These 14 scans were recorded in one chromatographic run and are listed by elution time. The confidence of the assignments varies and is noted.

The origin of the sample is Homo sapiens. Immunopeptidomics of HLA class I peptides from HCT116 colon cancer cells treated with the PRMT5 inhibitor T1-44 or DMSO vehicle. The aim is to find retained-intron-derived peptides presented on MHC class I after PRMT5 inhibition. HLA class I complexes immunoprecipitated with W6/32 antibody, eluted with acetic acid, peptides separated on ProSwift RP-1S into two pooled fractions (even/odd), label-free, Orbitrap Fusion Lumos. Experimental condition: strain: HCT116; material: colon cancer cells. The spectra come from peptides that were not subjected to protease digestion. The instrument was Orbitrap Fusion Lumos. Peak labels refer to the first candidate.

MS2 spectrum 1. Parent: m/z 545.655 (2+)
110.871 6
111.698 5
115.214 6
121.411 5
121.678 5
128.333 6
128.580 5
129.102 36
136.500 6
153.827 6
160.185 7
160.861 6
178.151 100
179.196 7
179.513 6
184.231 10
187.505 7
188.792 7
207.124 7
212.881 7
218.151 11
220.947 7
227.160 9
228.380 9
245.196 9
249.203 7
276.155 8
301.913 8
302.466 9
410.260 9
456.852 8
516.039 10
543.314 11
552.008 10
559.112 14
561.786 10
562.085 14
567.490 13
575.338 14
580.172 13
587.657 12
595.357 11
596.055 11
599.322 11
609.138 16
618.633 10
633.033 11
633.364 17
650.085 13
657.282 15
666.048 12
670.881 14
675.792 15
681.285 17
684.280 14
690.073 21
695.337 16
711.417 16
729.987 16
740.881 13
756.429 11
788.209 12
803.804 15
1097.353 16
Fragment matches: no assignments
Top candidate: not identified

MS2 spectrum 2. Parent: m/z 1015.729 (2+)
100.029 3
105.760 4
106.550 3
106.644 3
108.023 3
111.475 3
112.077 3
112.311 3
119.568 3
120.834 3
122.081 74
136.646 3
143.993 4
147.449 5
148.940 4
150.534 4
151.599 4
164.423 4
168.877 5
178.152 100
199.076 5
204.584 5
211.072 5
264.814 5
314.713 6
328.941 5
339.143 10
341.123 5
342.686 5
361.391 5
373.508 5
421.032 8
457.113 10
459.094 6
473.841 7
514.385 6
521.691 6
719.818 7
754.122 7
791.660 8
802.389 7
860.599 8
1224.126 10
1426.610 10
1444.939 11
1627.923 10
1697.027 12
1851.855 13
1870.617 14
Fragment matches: no assignments
Top candidate: no peptide assigned

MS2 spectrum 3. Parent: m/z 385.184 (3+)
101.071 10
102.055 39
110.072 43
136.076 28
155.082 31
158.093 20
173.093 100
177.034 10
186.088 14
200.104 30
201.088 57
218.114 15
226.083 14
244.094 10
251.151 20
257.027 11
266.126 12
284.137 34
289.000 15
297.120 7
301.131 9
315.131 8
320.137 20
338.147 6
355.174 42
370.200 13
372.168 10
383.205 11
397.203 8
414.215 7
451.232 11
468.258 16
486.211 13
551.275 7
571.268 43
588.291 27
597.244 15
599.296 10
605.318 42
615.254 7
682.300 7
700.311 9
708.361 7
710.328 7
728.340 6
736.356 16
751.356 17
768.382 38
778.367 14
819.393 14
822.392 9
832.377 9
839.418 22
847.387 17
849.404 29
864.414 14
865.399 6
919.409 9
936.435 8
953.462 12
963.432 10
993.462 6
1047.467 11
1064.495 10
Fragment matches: 218.114 y2 +QA; 355.174 y3 +H; 468.258 y4 +I; 605.318 y5 +H; 768.382 y6 +Y; 839.418 y7 +A; 953.462 y8 +N; 201.088 b2 +AE; 315.131 b3 +N; 936.435 b8; 1064.495 b9 +Q; 200.104 y2-H2O; 338.147 y3-NH3; 451.232 y4-NH3; 588.291 y5-NH3; 751.356 y6-NH3; 822.392 y7-NH3; 297.120 b3-H2O; 919.409 b8-NH3; 1047.467 b9-NH3; 173.093 a2; 158.093 int(NA-CO); 186.088 int(NA); 226.083 int(EN-H2O); 244.094 int(EN); 251.151 int(HI); 266.126 int(HQ); 301.131 int(YH); 372.168 int(AYH); 414.215 int(YHI); 486.211 int(NAYH); 551.275 int(YHIH); 101.071 immonium Q; 102.055 immonium E; 110.072 immonium H; 136.076 immonium Y
Top candidate: AENAYHIHQA
Match confidence: 0.99

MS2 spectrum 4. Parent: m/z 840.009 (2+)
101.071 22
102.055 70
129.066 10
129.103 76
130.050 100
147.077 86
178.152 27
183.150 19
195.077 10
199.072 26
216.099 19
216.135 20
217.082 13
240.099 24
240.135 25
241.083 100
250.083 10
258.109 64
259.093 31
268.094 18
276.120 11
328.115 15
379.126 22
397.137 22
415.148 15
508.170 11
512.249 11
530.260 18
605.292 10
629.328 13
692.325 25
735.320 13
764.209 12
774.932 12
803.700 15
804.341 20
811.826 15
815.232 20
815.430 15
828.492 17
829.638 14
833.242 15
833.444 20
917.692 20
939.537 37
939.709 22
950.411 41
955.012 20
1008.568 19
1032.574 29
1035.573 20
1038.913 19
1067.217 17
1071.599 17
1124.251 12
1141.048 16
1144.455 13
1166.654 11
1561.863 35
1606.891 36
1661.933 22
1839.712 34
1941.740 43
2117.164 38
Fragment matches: no assignments
Top candidate: unassigned

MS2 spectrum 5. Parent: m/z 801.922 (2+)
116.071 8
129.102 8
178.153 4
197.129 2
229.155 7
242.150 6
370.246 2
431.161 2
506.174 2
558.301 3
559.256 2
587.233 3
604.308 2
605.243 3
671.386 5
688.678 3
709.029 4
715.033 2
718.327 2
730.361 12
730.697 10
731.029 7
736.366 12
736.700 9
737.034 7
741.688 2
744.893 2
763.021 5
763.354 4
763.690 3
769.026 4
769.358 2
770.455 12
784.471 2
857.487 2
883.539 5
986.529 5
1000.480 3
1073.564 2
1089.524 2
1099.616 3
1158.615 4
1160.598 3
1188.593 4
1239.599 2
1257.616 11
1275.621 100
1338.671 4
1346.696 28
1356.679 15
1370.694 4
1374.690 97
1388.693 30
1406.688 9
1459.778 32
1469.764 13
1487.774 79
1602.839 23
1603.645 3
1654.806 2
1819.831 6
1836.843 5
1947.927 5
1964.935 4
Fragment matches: 116.071 y1 +P; 229.155 y2 +L; 558.301 b5; 671.386 b6 +L; 770.455 b7 +V; 857.487 b8 +S; 986.529 b9 +E; 1073.564 b10 +S; 1160.598 b11 +S; 1275.621 b12 +D; 1374.690 b13 +V; 1487.774 b14 +L; 1257.616 b12-H2O; 1356.679 b13-H2O; 1469.764 b14-H2O; 1346.696 a13; 1459.778 a14; 1602.839 p
Top candidate: TRDGKLVSESSDVLP
Match confidence: 0.99

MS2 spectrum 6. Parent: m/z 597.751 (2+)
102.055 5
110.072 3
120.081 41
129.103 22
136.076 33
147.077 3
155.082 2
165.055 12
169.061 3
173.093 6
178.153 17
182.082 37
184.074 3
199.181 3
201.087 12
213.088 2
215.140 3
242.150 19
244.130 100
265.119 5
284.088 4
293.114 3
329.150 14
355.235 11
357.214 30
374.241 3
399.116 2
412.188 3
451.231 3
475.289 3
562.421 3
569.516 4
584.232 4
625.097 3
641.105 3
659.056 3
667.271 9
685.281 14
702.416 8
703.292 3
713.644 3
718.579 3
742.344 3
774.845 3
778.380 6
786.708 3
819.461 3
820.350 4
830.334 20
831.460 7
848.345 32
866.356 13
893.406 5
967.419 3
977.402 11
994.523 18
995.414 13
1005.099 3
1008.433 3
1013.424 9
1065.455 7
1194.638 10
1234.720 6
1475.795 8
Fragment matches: 182.082 y1 +Y; 329.150 y2 +F; 778.380 y6; 893.406 y7 +D; 1008.433 y8 +D; 1065.455 y9 +G; 703.292 b7; 866.356 b8 +Y; 1013.424 b9 +F; 169.061 b2-H2O; 284.088 b3-H2O; 399.116 b4-H2O; 584.232 b6-H2O; 293.114 b6-NH3 2+; 685.281 b7-H2O; 848.345 b8-H2O; 995.414 b9-H2O; 102.055 a1; 412.188 int(TYF); 120.081 immonium F; 136.076 immonium Y
Top candidate: EGDDGKTYFY
Match confidence: 0.99

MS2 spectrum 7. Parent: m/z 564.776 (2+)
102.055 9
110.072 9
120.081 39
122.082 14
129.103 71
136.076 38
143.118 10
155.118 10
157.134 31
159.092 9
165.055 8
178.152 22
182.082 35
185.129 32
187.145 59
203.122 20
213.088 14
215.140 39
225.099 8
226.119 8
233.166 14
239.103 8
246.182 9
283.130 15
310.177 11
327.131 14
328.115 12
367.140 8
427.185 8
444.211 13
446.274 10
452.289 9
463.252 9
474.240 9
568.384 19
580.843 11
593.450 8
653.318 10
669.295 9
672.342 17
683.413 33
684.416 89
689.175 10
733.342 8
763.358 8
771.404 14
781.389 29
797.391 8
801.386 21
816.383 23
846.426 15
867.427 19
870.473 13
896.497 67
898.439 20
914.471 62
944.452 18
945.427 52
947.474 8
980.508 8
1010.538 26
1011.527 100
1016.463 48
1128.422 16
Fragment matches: 182.082 y1 +Y; 283.130 y2 +T; 898.439 y7; 474.240 b4; 733.342 b6 +MQ; 846.426 b7 +L; 947.474 b8 +T; 203.122 a2; 136.076 immonium Y
Top candidate: VMDKMQLTY
Match confidence: 0.90

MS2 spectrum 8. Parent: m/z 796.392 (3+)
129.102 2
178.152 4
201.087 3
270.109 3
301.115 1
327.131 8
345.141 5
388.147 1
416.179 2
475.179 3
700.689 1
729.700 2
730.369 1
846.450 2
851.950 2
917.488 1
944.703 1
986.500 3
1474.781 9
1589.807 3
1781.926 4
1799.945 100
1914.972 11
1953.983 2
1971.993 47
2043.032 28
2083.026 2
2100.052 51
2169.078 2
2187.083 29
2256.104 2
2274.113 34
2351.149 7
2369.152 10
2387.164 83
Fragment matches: 846.450 y7; 917.488 y8 +A; 1474.781 y13; 1589.807 y14 +D; 851.950 y15 2+ +L; 1799.945 y16 +P; 1914.972 y17 +D; 1971.993 y18 +G; 986.500 y18 2+; 2043.032 y19 +A; 2100.052 y20 +G; 700.689 y20 3+; 2187.083 y21 +S; 729.700 y21 3+; 2274.113 y22 +S; 201.087 b2 +[Acetyl]-AS; 345.141 b4 +SG; 416.179 b5 +A; 1781.926 y16-H2O; 1953.983 y18-H2O; 2083.026 y20-NH3; 2169.078 y21-H2O; 2256.104 y22-H2O; 270.109 b3-H2O; 327.131 b4-H2O; 2387.164 p; 301.115 int(GAGD)
Top candidate: [Acetyl]-ASSGAGDPLDSKRGEAPFAQRID
Match confidence: 0.99

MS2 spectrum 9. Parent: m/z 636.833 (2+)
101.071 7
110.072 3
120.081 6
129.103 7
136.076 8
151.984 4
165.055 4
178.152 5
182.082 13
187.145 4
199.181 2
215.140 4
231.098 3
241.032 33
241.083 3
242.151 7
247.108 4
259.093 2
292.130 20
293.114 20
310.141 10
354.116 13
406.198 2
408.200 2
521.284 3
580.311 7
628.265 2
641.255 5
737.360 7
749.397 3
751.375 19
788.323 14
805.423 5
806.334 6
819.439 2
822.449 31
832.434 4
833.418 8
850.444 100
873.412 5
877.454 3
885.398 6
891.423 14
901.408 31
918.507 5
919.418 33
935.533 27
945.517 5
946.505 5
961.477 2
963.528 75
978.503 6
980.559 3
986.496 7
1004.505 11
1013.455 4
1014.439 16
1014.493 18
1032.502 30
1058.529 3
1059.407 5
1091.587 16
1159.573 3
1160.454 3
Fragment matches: 182.082 y1 +Y; 310.141 y2 +Q; 1058.529 y9; 1159.573 y10 +T; 215.140 b2 +LT; 580.311 b5 +DIH; 751.375 b7 +GN; 850.444 b8 +V; 963.528 b9 +L; 1091.587 b10 +Q; 292.130 y2-H2O; 293.114 y2-NH3; 406.198 y3-NH3; 832.434 b8-H2O; 833.418 b8-NH3; 945.517 b9-H2O; 946.505 b9-NH3; 187.145 a2; 822.449 a8; 935.533 a9; 242.151 int(LQ); 408.200 int(HGNV); 101.071 immonium Q; 110.072 immonium H; 136.076 immonium Y
Top candidate: LTDIHGNVLQY
Match confidence: 0.99

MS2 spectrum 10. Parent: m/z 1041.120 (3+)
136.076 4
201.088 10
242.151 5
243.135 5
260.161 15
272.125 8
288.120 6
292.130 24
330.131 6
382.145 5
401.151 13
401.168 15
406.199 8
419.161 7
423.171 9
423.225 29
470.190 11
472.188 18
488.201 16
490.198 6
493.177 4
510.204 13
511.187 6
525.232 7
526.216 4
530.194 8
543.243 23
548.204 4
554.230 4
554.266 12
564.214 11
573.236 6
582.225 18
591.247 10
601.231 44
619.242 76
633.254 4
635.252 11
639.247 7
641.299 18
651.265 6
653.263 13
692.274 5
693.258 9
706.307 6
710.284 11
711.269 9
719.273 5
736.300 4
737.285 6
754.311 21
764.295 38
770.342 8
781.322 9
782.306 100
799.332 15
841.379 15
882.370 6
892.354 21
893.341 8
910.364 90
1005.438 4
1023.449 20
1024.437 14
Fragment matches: no assignments
Top candidate: no reliable match

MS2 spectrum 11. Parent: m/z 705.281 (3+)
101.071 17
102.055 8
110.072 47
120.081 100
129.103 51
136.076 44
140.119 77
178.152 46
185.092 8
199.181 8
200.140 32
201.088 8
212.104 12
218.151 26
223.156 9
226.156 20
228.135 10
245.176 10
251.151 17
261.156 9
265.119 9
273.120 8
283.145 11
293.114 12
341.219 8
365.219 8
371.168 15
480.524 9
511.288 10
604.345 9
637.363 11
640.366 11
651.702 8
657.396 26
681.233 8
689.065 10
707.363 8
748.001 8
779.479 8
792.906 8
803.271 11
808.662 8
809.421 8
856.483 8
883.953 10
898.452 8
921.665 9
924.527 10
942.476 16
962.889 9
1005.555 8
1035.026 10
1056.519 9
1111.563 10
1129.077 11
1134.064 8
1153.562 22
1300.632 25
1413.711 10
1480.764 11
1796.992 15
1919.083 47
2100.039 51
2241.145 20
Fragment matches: no assignments
Top candidate: no peptide assigned

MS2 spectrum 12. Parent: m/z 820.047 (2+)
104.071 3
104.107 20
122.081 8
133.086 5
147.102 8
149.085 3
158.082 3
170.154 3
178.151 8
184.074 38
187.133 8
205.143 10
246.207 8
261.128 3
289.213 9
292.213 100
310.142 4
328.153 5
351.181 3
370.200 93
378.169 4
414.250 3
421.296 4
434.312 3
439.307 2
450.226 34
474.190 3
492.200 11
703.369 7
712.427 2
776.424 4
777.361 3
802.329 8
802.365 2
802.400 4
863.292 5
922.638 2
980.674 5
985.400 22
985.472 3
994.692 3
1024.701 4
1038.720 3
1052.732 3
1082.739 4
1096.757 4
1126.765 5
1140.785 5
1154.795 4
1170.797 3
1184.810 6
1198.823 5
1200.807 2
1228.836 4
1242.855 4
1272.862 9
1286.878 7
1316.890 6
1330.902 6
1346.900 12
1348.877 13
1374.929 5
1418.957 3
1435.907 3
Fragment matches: no assignments
Top candidate: no confident match

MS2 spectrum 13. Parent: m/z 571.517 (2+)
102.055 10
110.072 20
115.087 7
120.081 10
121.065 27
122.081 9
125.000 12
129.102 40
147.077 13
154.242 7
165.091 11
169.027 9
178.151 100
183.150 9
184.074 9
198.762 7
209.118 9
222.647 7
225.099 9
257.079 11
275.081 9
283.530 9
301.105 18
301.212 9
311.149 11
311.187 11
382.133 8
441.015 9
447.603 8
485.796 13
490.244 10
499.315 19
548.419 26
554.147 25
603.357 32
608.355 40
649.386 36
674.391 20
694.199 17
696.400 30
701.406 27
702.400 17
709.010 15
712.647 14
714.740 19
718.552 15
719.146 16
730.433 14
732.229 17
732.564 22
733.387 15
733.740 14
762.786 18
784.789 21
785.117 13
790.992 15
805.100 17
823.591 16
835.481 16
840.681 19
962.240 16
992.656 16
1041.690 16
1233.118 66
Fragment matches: no assignments
Top candidate: unknown

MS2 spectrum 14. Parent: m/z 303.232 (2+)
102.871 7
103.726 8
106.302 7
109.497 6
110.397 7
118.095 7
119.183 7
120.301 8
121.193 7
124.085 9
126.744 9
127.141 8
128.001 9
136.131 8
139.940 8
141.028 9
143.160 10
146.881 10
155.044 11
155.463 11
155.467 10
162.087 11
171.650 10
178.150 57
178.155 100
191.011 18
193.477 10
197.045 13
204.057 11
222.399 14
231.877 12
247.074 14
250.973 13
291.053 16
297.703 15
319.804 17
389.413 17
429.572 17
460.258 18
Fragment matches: no assignments
Top candidate: no reliable match